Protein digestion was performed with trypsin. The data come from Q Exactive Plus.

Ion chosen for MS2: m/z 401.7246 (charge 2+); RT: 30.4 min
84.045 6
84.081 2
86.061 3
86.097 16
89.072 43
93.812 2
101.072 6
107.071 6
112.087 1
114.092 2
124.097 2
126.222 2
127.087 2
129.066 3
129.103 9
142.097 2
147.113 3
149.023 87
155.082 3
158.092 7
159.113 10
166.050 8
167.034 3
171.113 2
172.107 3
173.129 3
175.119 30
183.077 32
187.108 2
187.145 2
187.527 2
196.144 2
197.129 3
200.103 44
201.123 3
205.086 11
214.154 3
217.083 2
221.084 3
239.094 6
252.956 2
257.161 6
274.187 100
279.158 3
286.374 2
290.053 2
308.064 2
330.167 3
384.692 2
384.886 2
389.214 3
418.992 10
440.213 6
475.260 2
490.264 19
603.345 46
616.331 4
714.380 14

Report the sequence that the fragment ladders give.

The precursor, m/z 401.7246 with charge state 2+, has neutral mass 801.435 Da.

y ions: C-terminus first, starting mass water plus a proton (19.018):
y1 175.119: +156.101 = R
y2 274.187: +99.068 = V
y3 389.214: +115.027 = D
y4 490.264: +101.050 = T
y5 603.345: +113.081 = L/I
From the last y ion to the intact peptide (MH+): 199.10 = a gap that could be A + Q

Partial sequence: <199.10>LTDVR. L = Leu or Ile.

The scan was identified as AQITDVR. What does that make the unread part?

Gap 199.10 -> AQ (199.096)
Whole peptide: calculated 801.434 Da, measured 801.435.

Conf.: 0.99
Peak assignments: 274.187 y2, 603.345 y5, 200.103 b2, 183.077 b2-NH3, 175.119 y1, 490.264 y4, 86.097 imm. L/I, 714.380 y6-NH3, 158.092 y1-NH3, 84.045 imm. Q-NH3, 257.161 y2-NH3, 101.072 imm. Q, 330.167 int. ITD, 172.107 a2, 389.214 y3, 217.083 int. TD, 112.087 imm. R-NH3